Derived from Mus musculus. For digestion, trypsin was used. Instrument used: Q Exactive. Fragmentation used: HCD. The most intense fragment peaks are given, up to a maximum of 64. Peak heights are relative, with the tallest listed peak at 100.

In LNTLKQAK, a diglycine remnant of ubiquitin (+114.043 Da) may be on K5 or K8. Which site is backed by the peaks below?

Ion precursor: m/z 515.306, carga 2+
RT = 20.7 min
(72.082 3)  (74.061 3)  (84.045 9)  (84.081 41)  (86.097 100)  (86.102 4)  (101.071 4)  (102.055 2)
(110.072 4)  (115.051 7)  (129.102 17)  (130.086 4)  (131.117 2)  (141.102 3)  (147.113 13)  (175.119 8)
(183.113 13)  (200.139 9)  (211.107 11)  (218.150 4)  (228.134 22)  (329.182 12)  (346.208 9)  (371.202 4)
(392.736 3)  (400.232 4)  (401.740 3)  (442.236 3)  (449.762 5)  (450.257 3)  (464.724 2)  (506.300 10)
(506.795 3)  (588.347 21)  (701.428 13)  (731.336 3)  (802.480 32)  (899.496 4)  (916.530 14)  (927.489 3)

Take y1 at 147.113, y2 at 218.150 and y3 at 346.208: this evidence fits K5 and not K8. The site of modification is K5; the peptide is LNTLK[+114.0429]QAK.

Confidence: very strong, 99%
Peak assignments:
| m/z | ion |
|---|---|
| 147.113 | y1 |
| 218.150 | y2 |
| 346.208 | y3 |
| 588.347 | y4 |
| 701.428 | y5 |
| 802.480 | y6 |
| 401.740 | y6 2+ |
| 916.530 | y7 |
| 228.134 | b2 |
| 329.182 | b3 |
| 129.102 | y1-H2O |
| 130.086 | y1-NH3 |
| 392.736 | y6-H2O 2+ |
| 899.496 | y7-NH3 |
| 449.762 | y7-H2O 2+ |
| 450.257 | y7-NH3 2+ |
| 211.107 | b2-NH3 |
| 200.139 | a2 |
| 506.300 | precursor-H2O 2+ |
| 506.795 | precursor-NH3 2+ |
| 371.202 | int(K[+114.0429]Q) |
| 74.061 | immonium T |
| 84.045 | immonium Q-NH3 |
| 84.081 | immonium K-NH3 |
| 86.097 | immonium L/I |
| 101.071 | immonium Q |